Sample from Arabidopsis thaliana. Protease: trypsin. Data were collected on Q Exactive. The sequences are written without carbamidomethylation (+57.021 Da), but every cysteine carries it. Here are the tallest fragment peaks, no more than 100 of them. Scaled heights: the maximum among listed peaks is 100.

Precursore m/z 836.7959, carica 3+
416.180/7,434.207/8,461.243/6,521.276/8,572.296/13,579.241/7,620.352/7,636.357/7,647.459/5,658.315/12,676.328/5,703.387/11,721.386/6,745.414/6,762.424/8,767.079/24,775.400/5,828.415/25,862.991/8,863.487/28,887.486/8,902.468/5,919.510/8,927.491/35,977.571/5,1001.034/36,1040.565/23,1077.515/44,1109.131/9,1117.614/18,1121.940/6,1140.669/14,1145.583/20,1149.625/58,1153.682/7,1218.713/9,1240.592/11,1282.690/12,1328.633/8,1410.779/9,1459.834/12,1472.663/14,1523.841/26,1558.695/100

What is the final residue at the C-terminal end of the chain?
Arginine [R].

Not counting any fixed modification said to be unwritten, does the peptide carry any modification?
Yes. Present: oxidation on M20.

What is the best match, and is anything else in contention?
* PIPSIYNTVLQELIVQQHLM[Oxidation]R | 85%
* PIPSIYNTVLQELIVQQH[Oxidation]LMR | 15%
Same sequence; the site is what is uncertain.

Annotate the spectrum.
461.243	internal-PSIY
572.296	y4
636.357	y5-CH4SO
676.328	internal-PSIYNT
762.424	y12++
828.415	y6
863.487	y7-CH4SO
919.510	y15++
927.491	y7
1001.034	y16++
1040.565	y8
1117.614	y19-CH4SO++
1149.625	y19++
1282.690	y10
1410.779	y11
1459.834	y12-CH4SO
1523.841	y12

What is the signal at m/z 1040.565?
For m/z 1040.565, the assignment is y8: the last 8 residues (IVQQHLMR), charge 1+.

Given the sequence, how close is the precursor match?
The theoretical m/z is 836.7929, which gives an error of +3.5 ppm.

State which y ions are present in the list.
y4, y6, y7, y8, y10, y11, y12, y15, y16 and y19.

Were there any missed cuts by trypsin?
No site was missed.